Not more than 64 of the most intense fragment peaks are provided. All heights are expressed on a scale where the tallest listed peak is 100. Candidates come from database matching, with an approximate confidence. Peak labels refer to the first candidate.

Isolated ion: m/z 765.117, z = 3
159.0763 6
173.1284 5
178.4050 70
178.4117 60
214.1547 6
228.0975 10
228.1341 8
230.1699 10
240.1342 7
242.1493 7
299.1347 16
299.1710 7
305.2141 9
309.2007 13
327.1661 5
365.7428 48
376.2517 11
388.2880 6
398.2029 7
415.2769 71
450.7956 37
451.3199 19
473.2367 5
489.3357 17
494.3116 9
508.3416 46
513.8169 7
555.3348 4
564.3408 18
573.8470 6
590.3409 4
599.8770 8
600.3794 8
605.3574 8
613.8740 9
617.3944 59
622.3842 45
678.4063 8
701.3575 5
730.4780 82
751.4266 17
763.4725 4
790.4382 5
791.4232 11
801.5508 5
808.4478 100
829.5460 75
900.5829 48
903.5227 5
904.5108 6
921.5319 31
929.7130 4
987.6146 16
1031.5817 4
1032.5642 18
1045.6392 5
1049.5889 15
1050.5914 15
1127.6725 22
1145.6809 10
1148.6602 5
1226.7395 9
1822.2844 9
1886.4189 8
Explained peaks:
y1: 451.3199
y2: 508.3416
y3: 622.3842
y4: 751.4266
y5: 808.4478
y6: 921.5319
y7: 1049.5889
y8: 1148.6602
b1: 376.2517
b2: 489.3357
b3: 617.3944
b4: 730.4780
b5: 829.5460
b6: 900.5829
b7: 987.6146
b9: 1145.6809
y3-NH3: 605.3574
y5-H2O: 790.4382
y5-NH3: 791.4232
y6-H2O: 903.5227
y6-NH3: 904.5108
y7-H2O: 1031.5817
y7-NH3: 1032.5642
b9-H2O: 1127.6725
b10-H2O: 1226.7395
a5: 801.5508
internal AS: 159.0763
internal LQ-CO: 214.1547
internal VQ: 228.1341
internal LQ: 242.1493
internal QLG: 299.1710
intact tag: 305.2141
y7 isotope: 1050.5914
Assignment: [TMTpro]-ALQLVASGTVQLGENGK[TMTpro]
How sure: very strong
Close rivals: none
Elemental formula: C88[13C]14H175N23[15N]4O31; Bond coverage: 15 of 16; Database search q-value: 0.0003; Protein: Trifunctional purine biosynthetic protein adenosine-3 (GART, P22102); Residues: 987-1003; Taxon: Homo sapiens; Neutral mass: 2292.329 Da

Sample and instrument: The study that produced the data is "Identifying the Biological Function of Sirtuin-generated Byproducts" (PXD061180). Source organism: Homo sapiens. Sample details: strain: HCT116; material: cell lysate; extract: soluble fraction after 48-58 °C heat gradient; multiplexed treatments: water control, O-acetyl-ADP-ribose, ADP-ribose, nicotinamide, NAD, AMP (1 mM each). Digestion: trypsin. Instrument = Orbitrap Fusion Lumos; fragmentation = HCD.